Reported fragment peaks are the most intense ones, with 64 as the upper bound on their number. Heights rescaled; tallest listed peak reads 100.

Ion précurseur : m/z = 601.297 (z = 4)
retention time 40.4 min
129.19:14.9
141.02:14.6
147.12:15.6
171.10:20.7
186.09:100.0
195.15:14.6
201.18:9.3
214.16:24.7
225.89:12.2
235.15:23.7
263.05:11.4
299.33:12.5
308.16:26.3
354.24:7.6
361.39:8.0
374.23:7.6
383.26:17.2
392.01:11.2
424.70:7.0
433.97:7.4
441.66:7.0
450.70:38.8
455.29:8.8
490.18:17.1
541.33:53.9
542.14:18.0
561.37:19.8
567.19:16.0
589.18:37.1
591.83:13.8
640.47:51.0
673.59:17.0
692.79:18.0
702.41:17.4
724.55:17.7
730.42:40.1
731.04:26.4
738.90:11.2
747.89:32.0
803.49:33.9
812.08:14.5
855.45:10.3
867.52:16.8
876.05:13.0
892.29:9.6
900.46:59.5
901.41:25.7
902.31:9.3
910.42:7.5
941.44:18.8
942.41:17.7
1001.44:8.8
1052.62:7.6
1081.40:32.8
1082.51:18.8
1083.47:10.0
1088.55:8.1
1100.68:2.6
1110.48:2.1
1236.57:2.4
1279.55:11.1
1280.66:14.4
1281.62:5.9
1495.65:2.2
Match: NVLGHMQQGGTPTPFDRNFGTK (confidence 0.99)
Molecular formula: C104H160N32O32S
Share of listed intensity explained: 42%
Observed mass: 2401.159 Da
Order not shown by the fragments: N1-V2, G4-H5, G9-T11, P14-T21
Fragment annotation:
147.12	y(1)
1081.40	y(9)
541.33	y(9)^2+
591.83	y(10)^2+
1279.55	y(11)
640.47	y(11)^2+
747.89	y(14)^2+
812.08	y(15)^2+
876.05	y(16)^2+
941.44	y(17)^2+
692.79	y(19)^3+
730.42	y(20)^3+
214.16	b(2)
129.19	y(1)-H2O
738.90	y(14)-H2O^2+
186.09	a(2)
299.33	a(3)
1082.51	y(9) iso1

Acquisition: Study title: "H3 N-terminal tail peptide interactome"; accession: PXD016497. Material from Xenopus laevis was analysed. The sample: material: egg extract; extract: biotinylated H3.3 N-terminal tail peptide pull-down, streptavidin beads. For digestion, trypsin was used. The fragmentation method was HCD, and the measurements were made on Orbitrap Fusion. MS2 resolution: low (0.5 m/z tolerance).